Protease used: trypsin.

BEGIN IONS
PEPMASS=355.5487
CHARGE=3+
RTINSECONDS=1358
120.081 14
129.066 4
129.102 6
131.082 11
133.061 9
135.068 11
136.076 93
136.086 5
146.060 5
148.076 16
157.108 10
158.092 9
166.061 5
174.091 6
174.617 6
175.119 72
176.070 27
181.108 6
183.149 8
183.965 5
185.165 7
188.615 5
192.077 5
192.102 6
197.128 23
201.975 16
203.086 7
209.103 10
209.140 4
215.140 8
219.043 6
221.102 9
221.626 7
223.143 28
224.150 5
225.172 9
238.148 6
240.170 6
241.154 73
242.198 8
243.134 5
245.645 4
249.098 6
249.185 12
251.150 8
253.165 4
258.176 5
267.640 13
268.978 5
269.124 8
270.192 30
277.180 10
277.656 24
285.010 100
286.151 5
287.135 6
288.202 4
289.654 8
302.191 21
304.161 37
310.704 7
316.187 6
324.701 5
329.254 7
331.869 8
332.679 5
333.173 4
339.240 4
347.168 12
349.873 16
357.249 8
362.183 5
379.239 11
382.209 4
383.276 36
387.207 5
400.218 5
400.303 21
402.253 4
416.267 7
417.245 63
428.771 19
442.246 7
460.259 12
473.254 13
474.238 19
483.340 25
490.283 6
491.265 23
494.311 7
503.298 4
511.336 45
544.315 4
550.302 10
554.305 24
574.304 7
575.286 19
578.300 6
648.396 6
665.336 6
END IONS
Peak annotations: y_1+ (175.12); y_2+ (304.16); y_3+ (417.25); y_4+ (554.31); y_4++ (277.66); b_2+ (270.19); b_3+ (383.28); b_4+ (511.34); b_5+ (648.40); b_5++ (324.70); y_1-H2O+ (157.11); y_1-NH3+ (158.09); y_2-H2O+ (286.15); y_2-NH3+ (287.14); y_3-NH3+ (400.22); y_5-NH3+ (665.34); y_5-H2O++ (332.68); y_5-NH3++ (333.17); b_2-NH3+ (253.17); b_4-NH3+ (494.31); b_5-NH3++ (316.19); a_2+ (242.20); a_4+ (483.34); prec-NH3+++ (349.87)
Proposed sequence: RLLQHLER
Confidence: firm, 99%
PTMs: none
Monoisotopic mass: 1063.6251 Da
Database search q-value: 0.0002